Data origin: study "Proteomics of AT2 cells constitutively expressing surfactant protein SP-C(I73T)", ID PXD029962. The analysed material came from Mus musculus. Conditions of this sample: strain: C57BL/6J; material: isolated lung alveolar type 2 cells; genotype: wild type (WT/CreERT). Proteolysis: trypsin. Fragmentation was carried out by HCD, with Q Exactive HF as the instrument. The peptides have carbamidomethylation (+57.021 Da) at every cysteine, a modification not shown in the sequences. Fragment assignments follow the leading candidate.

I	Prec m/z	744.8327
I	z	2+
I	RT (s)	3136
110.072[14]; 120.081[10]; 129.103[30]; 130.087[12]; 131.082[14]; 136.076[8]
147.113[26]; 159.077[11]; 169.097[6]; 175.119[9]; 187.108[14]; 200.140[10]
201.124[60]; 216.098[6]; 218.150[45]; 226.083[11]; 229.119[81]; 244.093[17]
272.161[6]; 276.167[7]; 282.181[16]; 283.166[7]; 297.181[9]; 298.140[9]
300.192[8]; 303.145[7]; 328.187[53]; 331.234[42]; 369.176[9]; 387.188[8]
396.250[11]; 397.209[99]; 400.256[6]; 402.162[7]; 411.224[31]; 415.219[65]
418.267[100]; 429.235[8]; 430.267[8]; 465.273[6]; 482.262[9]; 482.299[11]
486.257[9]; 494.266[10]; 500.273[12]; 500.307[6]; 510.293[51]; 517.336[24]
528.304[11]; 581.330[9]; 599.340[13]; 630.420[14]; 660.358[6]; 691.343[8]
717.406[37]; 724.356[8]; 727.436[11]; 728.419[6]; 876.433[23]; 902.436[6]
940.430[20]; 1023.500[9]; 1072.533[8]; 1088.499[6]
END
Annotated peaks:
147.113  y1
494.266  y4
724.356  y6
940.430  y8
159.077  b2
402.162  b4
129.103  y1-H2O
130.087  y1-NH3
430.267  y4-CH4SO
660.358  y6-CH4SO
876.433  y8-CH4SO
1023.500  y9-CH4SO
131.082  a2
120.081  immonium F
Sequence: SANEFSETESM(ox)LK
How sure: 0.90
Elemental formula: C61H97N15O26S | Calculated monoisotopic mass: 1487.6450 Da | Explained intensity: 16% | Cleavages seen: 6 of 12 | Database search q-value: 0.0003 | Protein's organism: Mus musculus | Precursor neutral mass: 1487.651 Da